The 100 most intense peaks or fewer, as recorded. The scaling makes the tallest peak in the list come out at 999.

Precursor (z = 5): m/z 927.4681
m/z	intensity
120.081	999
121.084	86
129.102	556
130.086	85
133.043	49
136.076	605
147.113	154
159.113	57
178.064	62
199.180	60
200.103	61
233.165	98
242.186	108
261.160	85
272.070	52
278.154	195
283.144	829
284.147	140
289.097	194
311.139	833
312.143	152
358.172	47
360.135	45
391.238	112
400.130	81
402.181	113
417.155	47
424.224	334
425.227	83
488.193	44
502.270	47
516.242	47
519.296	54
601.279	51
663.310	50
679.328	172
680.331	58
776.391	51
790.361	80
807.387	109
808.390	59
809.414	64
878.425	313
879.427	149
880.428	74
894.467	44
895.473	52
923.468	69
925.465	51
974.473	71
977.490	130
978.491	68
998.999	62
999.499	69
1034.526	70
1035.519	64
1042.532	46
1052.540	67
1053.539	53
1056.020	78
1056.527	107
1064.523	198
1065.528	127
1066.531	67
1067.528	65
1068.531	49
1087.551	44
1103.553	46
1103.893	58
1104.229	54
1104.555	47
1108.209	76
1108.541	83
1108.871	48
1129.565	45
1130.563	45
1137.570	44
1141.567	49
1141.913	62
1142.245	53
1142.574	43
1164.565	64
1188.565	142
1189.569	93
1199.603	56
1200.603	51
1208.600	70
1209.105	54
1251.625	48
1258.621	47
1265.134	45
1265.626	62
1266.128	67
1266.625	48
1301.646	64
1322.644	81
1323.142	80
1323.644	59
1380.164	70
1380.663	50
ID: YFLLKNDGTFIGYKERPQDVDQREAPLNNFSVAQC[+57.0215]QLMK (confidence 99%)
Molecular formula: C206H318N56O62S2; Theoretical neutral mass: 4632.2894 Da; Intensity explained: 74%; From protein: RAC-alpha serine/threonine-protein kinase (AKT1, P31749); Taxon: Homo sapiens; Precursor neutral mass: 4632.304 Da
Peaks accounted for: 120.081 is immonium F, 121.084 is immonium F iso1, 129.102 is y1-H2O, 130.086 is y1-NH3, 133.043 is immonium C(cam), 136.076 is immonium Y, 147.113 is y1, 200.103 is AQ internal, 233.165 is FL-CO internal, 242.186 is LK internal, 261.160 is FL internal, 278.154 is y2, 283.144 is a2, 284.147 is a2 iso1, 289.097 is QC[+57.0215] internal, 311.139 is b2, 312.143 is b2 iso1, 358.172 is KND internal, 360.135 is AQC[+57.0215] internal, 391.238 is y3, 402.181 is C[+57.0215]QL internal, 417.155 is QC[+57.0215]Q internal, 424.224 is b3, 425.227 is b3 iso1, 488.193 is AQC[+57.0215]Q internal, 502.270 is y4-NH3, 519.296 is y4, 679.328 is y5, 680.331 is y5 iso1, 790.361 is y6-NH3, 807.387 is y6, 808.390 is y6 iso1, 878.425 is y7, 879.427 is y7 iso1, 880.428 is y7 iso2, 894.467 is b7, 895.473 is b15++, 977.490 is y8, 978.491 is y8 iso1, 1034.526 is y26+++, 1052.540 is b9, 1053.539 is b9 iso1, 1064.523 is y9, 1065.528 is y9 iso1, 1066.531 is y9 iso2, 1067.528 is y9 iso3, 1103.553 is b28+++, 1103.893 is b28+++ iso1, 1104.229 is b28+++ iso2, 1104.555 is b28+++ iso3, 1141.567 is b29+++, 1199.603 is b10, 1200.603 is b10 iso1

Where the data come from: Sample: Homo sapiens. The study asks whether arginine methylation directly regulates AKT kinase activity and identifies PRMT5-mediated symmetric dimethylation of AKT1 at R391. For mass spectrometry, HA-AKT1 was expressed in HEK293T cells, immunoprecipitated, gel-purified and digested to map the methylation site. Recorded for this sample: strain: HEK293T; material: cells; genotype: HA-AKT1 overexpression; time: 48 h post transfection; extract: HA immunoprecipitation, AKT1 gel band. Proteins were proteolysed with trypsin. Peptides were fragmented with HCD and the spectra were recorded on Orbitrap Fusion Lumos.